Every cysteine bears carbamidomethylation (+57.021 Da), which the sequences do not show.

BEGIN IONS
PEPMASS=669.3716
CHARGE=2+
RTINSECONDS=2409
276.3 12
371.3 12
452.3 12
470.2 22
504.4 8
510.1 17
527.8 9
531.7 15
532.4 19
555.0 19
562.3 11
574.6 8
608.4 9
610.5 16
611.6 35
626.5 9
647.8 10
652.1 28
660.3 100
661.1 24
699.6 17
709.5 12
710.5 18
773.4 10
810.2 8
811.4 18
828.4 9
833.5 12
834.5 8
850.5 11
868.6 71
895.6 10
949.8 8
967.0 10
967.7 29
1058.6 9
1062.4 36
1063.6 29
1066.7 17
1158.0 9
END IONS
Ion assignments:
m/z 510.1: y4
m/z 611.6: y5
m/z 710.5: y6
m/z 811.4: y7
m/z 868.6: y8
m/z 967.7: y9
m/z 1066.7: y10
m/z 371.3: b4
m/z 470.2: b5
m/z 828.4: b9
m/z 1058.6: b11
m/z 850.5: y8-18
m/z 949.8: y9-18
m/z 574.6: y11-18(2+)
m/z 452.3: b5-18
m/z 610.5: b7-18
m/z 709.5: b8-18
m/z 660.3: prec-18(2+)
Suggested sequence: TAVVVGTVTDDVR[+6.0201]
Posterior probability: 0.99
Molecular formula: C50[13C]6H98N16O21
Backbone bonds with an ion: 8 of 12
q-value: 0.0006
Protein match: Large ribosomal subunit protein eL18 (Rpl18, P35980)
Order not fixed by the main ion series: T1-V3, V12-R13

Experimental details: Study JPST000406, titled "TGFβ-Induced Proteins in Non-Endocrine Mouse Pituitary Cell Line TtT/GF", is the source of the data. The analysed material came from Mus musculus. Experimental condition: strain: TtT/GF; material: cultured cells; silac mix: vehicle (light) and SB431542 TGFβ receptor I inhibitor (heavy); fraction: fraction 8. Proteins were proteolysed with trypsin. Acquisition instrument: LTQ Orbitrap. Expect fragment mass errors of up to 0.5 m/z.